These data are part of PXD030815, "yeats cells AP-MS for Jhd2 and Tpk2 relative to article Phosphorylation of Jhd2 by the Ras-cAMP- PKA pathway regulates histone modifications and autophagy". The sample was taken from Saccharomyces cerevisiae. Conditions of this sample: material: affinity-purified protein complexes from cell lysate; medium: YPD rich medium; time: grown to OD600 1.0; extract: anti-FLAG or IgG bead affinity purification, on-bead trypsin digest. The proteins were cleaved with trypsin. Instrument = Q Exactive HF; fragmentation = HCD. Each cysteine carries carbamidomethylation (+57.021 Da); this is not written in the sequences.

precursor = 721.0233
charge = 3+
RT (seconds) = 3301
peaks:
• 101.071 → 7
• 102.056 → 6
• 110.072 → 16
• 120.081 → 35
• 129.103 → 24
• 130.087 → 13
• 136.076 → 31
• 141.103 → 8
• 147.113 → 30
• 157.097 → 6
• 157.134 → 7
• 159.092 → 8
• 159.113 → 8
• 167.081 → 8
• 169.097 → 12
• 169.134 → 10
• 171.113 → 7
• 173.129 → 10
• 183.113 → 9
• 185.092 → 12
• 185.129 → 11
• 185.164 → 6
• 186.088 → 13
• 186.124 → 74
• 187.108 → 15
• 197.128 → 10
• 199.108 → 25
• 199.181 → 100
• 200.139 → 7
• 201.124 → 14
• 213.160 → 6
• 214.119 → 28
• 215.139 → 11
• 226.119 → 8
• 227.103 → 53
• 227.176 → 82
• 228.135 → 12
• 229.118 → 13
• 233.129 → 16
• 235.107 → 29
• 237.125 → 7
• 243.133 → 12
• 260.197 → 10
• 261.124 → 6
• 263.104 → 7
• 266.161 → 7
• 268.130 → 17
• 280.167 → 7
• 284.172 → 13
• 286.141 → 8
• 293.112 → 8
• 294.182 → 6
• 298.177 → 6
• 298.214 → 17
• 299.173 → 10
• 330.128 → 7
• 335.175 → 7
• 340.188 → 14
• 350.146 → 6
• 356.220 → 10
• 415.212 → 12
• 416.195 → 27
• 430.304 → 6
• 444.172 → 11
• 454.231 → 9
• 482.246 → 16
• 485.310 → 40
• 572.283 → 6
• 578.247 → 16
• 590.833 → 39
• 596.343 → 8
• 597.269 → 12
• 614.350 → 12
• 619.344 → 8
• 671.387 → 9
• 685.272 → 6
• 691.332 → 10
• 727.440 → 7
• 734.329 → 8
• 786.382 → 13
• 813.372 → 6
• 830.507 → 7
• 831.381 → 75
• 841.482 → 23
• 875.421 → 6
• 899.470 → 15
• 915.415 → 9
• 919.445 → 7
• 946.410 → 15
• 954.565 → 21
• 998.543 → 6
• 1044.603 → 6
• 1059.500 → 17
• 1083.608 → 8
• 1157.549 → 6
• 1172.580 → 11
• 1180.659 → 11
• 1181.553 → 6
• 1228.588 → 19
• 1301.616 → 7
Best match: ILANPSTYEILDPHDFGMK
Chance of being right: 0.99
Modifications: none
Molecular formula: C98H149N23O30S
Monoisotopic mass: 2160.0561 Da
Mass error: -3.7 ppm
Explained intensity: 43%
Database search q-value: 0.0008
Observed mass: 2160.048 Da
Assigned peaks:
* 147.113 = y1
* 335.175 = y3
* 482.246 = y4
* 597.269 = y5
* 734.329 = y6
* 831.381 = y7
* 416.195 = y7^2
* 946.410 = y8
* 1059.500 = y9
* 1172.580 = y10
* 1301.616 = y11
* 875.421 = y15^2
* 227.176 = b2
* 298.214 = b3
* 596.343 = b6
* 129.103 = y1-H2O
* 130.087 = y1-NH3
* 261.124 = y2-NH3
* 813.372 = y7-H2O
* 199.181 = a2
* 268.130 = int. PST-H2O
* 286.141 = int. PST
* 299.173 = int. LAN
* 350.146 = int. DPH
* 356.220 = int. EIL
* 578.247 = int. PSTYE
* 685.272 = int. PHDFGM
* 691.332 = int. PSTYEI
* 102.056 = immonium E
* 110.072 = immonium H
* 120.081 = immonium F
* 136.076 = immonium Y